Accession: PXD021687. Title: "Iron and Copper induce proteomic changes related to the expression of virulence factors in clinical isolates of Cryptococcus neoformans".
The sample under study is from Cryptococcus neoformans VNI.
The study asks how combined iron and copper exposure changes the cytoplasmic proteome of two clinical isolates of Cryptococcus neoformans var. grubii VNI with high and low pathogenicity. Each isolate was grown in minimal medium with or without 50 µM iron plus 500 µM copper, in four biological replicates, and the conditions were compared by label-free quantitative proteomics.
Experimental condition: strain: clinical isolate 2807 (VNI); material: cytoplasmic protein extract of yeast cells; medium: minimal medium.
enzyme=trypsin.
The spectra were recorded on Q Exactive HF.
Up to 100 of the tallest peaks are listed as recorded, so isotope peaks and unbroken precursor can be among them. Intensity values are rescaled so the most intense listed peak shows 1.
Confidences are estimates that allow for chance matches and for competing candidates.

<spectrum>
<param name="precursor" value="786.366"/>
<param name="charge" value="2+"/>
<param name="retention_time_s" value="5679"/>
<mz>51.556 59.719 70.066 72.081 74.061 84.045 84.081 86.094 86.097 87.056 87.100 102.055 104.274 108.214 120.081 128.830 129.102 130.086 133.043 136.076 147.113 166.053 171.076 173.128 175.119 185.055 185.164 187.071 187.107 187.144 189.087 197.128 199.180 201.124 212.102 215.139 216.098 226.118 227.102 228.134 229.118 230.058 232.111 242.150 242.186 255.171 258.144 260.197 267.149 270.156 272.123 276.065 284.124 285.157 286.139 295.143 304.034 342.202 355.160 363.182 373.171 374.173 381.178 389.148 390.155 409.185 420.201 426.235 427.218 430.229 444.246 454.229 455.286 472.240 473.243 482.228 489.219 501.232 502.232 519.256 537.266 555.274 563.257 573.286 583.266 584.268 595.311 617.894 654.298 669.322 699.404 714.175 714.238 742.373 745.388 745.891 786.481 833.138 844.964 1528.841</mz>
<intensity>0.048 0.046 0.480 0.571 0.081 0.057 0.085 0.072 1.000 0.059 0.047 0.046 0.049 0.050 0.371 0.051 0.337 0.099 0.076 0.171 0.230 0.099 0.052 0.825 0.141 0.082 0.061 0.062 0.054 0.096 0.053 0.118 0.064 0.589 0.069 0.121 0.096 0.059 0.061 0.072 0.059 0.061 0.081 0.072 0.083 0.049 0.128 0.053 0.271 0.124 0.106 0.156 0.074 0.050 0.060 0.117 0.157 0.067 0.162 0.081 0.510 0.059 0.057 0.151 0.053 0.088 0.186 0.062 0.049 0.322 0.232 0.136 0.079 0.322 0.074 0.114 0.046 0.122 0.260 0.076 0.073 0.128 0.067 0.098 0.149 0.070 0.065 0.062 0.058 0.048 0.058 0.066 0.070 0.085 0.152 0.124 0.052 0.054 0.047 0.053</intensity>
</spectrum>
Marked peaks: 175.119 (y1 +R), 363.182 (y3 +GM), 420.201 (y4 +G), 583.266 (y5 +Y), 654.298 (y6 +A), 201.124 (b2 +SL), 258.144 (b3 +G), 373.171 (b4 +D), 472.240 (b5 +V), 573.286 (b6 +T), 355.160 (b4-18), 454.229 (b5-18), 555.274 (b6-18), 173.128 (a2), 444.246 (a5), 272.123 (GDV internal), 286.139 (LGD internal), 72.081 (imm(V)), 74.061 (imm(T)), 86.097 (imm(L/I)), 136.076 (imm(Y)), 87.100 (imm(L/I) isotope), 374.173 (b4 isotope), 473.243 (b5 isotope), 584.268 (y5 isotope)
Candidate: SLGDVTVDMAYGGMR
How sure: confident
PTMs: none
Monoisotopic mass: 1570.7120 Da
Matched intensity: 45%
Cleavages seen: 10 of 14
Source protein: Citrate synthase (CNAG_00061, J9VHV5)
Residues: 59-73
Organism: Cryptococcus neoformans
Measured neutral mass: 1570.717 Da
Order not fixed by the main ion series: S1-L2, V7-M9, G13-M14